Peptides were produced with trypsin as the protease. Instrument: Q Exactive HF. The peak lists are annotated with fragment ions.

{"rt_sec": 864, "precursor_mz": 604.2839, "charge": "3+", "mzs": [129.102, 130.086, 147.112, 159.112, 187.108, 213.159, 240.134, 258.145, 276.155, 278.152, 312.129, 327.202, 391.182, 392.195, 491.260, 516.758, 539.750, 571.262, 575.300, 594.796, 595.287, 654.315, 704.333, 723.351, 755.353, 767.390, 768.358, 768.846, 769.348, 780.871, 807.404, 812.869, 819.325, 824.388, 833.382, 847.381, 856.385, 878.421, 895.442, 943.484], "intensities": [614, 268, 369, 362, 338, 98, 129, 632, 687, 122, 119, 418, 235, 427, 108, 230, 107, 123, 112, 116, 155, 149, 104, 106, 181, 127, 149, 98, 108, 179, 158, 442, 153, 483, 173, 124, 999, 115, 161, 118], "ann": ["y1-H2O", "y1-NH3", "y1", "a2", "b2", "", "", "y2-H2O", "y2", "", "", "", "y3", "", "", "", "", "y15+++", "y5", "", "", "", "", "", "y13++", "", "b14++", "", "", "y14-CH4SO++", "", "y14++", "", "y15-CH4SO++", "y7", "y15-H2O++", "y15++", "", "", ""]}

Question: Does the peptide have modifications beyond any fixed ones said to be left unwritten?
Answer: Yes, specifically oxidation on M9.

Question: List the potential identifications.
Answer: VSDSDKAKM[Oxidation]EEAIDEK (very strong)